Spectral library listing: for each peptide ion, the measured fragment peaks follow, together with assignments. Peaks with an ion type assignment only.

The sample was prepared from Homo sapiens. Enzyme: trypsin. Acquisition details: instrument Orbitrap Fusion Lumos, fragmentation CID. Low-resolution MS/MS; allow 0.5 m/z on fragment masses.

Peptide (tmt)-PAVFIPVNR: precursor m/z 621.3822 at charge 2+
272.1 (0.073) <y2-NH3>
398.3 (0.385) <b2>
468.3 (0.213) <y4-NH3>
485.3 (0.405) <y4>
497.4 (0.504) <b3>
598.4 (0.218) <y5>
612.7 (0.589) <prec-H2O(2+)>
644.5 (0.517) <b4>
729.6 (0.080) <a5>
745.5 (0.668) <y6>
746.5 (0.031) <y6 13C>
757.6 (1.000) <b5>
844.6 (0.347) <y7>
915.6 (0.166) <y8>
953.7 (0.190) <b7>
1067.7 (0.202) <b8>
Conf.: 0.99

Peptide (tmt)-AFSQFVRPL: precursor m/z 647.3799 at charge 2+
229.2 (0.068) <y2>
273.2 (0.033) <a1>
301.2 (0.079) <b1>
368.2 (0.043) <y3-NH3>
385.3 (0.031) <y3>
420.3 (0.023) <a2>
448.3 (0.060) <b2>
484.4 (0.030) <y4>
533.3 (1.000) <b7(2+)>
535.4 (0.071) <b3>
631.5 (0.091) <y5>
638.5 (0.159) <prec-H2O(2+)>
663.4 (0.147) <b4>
759.5 (0.049) <y6>
810.5 (0.189) <b5>
846.6 (0.116) <y7>
909.6 (0.150) <b6>
910.6 (0.048) <b6 13C>
993.6 (0.185) <y8>
1048.7 (0.168) <b7-NH3>
Conf.: 0.99